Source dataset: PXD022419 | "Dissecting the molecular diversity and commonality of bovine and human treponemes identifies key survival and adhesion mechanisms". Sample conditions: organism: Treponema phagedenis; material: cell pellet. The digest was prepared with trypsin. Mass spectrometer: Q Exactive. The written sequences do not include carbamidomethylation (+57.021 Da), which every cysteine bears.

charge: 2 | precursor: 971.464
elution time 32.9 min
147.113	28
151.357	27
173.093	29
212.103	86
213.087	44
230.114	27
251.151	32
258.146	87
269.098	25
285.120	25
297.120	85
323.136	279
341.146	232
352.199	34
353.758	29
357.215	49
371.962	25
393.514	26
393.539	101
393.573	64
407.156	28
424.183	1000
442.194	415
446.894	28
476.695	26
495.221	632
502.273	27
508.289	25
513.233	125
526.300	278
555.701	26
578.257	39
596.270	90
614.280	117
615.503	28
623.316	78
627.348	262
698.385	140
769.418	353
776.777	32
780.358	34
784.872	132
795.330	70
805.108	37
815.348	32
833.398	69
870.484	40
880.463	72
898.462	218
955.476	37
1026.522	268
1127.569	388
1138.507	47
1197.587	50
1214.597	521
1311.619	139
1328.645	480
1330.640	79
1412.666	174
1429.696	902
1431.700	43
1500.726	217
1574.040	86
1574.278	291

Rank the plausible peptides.
  (-17.03)-QTQTATNSTQEAATHIEK (0.99)

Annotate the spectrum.
147.113 [y1], 173.093 [TA internal], 212.103 [TQ-H2O internal], 213.087 [b2], 230.114 [TQ internal], 251.151 [HI internal], 258.146 [y2-H2O], 323.136 [b3-H2O], 341.146 [b3], 352.199 [THI internal], 424.183 [b4-H2O], 442.194 [b4], 495.221 [b5-H2O], 508.289 [y4-H2O], 513.233 [b5], 526.300 [y4], 596.270 [b6-H2O], 614.280 [b6], 627.348 [y5], 698.385 [y6], 769.418 [y7], 815.348 [b8], 898.462 [y8], 1026.522 [y9], 1127.569 [y10], 1197.587 [y11-NH3], 1214.597 [y11], 1311.619 [y12-NH3], 1328.645 [y12], 1412.666 [y13-NH3], 1429.696 [y13], 1500.726 [y14]

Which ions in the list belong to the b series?
b2, b3, b4, b5, b6 and b8.